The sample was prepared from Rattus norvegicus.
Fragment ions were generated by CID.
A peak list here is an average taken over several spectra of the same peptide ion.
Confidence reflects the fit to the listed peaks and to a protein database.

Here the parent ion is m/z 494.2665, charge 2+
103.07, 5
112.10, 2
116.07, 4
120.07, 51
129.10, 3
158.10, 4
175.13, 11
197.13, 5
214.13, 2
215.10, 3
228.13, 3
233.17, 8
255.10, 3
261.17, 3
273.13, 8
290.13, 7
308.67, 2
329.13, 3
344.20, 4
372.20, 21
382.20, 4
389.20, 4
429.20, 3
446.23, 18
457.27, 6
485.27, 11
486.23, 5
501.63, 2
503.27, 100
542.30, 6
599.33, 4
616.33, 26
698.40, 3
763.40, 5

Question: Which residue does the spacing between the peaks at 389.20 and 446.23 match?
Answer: gap=57.03; residue=glycine (G); residue mass=57.02

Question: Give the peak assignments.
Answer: 290.13: y2 +DR; 389.20: y3 +V; 446.23: y4 +G; 503.27: y5 +G; 616.33: y6 +L; 308.67: y6 2+; 763.40: y7 +F; 382.20: y7 2+; 372.20: b3 +Q(pyro)IF; 485.27: b4 +L; 542.30: b5 +G; 599.33: b6 +G; 698.40: b7 +V; 429.20: y4-NH3; 215.10: y4-NH3 2+; 486.23: y5-NH3; 197.13: a2; 344.20: a3; 228.13: internal LGG

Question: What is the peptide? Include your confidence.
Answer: Q(pyro)IFLGGVDR
Certainty: 99%

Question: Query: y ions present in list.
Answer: y2, y3, y4, y5, y6 and y7.